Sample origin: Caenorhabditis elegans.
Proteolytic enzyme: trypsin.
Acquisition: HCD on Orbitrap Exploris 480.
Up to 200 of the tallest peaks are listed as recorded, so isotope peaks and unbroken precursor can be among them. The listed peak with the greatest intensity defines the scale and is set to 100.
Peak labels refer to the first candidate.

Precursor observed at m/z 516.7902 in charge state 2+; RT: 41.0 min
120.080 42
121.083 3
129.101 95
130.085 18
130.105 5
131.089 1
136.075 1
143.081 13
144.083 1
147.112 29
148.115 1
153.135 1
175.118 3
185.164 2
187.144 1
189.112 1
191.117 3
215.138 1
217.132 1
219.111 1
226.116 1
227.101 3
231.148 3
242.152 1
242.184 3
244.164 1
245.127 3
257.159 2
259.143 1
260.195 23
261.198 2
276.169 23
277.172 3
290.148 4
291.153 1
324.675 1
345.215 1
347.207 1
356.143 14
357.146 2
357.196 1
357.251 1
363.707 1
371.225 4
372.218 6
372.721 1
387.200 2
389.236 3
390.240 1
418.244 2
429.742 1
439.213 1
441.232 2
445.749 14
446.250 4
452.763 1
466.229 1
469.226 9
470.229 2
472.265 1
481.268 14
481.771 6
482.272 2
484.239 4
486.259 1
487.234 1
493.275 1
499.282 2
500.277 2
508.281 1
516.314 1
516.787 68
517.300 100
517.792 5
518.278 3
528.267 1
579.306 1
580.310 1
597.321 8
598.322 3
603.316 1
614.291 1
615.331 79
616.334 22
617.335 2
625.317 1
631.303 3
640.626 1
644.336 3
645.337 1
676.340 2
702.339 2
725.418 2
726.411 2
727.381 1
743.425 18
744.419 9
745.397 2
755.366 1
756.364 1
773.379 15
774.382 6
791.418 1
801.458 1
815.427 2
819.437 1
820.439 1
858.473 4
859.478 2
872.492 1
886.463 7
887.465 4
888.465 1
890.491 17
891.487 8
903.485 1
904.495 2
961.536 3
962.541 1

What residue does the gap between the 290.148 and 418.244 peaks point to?
That is a gap of 128.096, so it matches lysine (K) (residue mass 128.095).

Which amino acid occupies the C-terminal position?
The residue is lysine (K).

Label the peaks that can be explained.
m/z 120.080: immonium F
m/z 121.083: immonium F iso1
m/z 129.101: y1-H2O
m/z 130.085: y1-NH3
m/z 130.105: y1-H2O iso1
m/z 131.089: y1-NH3 iso1
m/z 143.081: b2
m/z 144.083: b2 iso1
m/z 147.112: y1
m/z 148.115: y1 iso1
m/z 191.117: int. AF-CO
m/z 219.111: int. AF
m/z 227.101: int. PE
m/z 242.184: y2-H2O
m/z 260.195: y2
m/z 261.198: y2 iso1
m/z 276.169: int. FK
m/z 277.172: int. FK iso1
m/z 290.148: b3
m/z 291.153: b3 iso1
m/z 347.207: int. AFK
m/z 356.143: int. PEE
m/z 357.146: int. PEE iso1
m/z 363.707: y6-NH3(2+)
m/z 371.225: y3-H2O
m/z 372.218: y6(2+)
m/z 372.721: y6(2+) iso1
m/z 389.236: y3
m/z 390.240: y3 iso1
m/z 418.244: b4
m/z 445.749: y7(2+)
m/z 446.250: y7(2+) iso1
m/z 469.226: int. PEEL
m/z 470.229: int. PEEL iso1
m/z 472.265: y8-H2O(2+)
m/z 481.268: y8(2+)
m/z 481.771: y8(2+) iso1
m/z 482.272: y8(2+) iso2
m/z 484.239: int. KPEE
m/z 516.787: parent(2+)
m/z 597.321: y5-H2O
m/z 598.322: y5-H2O iso1
m/z 615.331: y5
m/z 616.334: y5 iso1
m/z 617.335: y5 iso2
m/z 644.336: b6
m/z 645.337: b6 iso1
m/z 725.418: y6-H2O
m/z 743.425: y6
m/z 755.366: b7-H2O
m/z 756.364: b7-H2O iso1
m/z 773.379: b7
m/z 774.382: b7 iso1
m/z 886.463: b8
m/z 887.465: b8 iso1
m/z 888.465: b8 iso2
m/z 890.491: y7
m/z 891.487: y7 iso1
m/z 961.536: y8
m/z 962.541: y8 iso1

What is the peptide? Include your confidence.
AAFKPEELK (very strong, 99%)

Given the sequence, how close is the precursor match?
That is an error of +0.7 ppm, since the calculated m/z is 516.7898.

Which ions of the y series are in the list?
y1, y2, y3, y5, y6, y7 and y8.

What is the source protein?
Stress-induced protein 1 (sip-1, Q20363), residues 60 to 68.

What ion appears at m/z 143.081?
Identity of m/z 143.081: b2 - the first 2 residues (AA), charge 1+.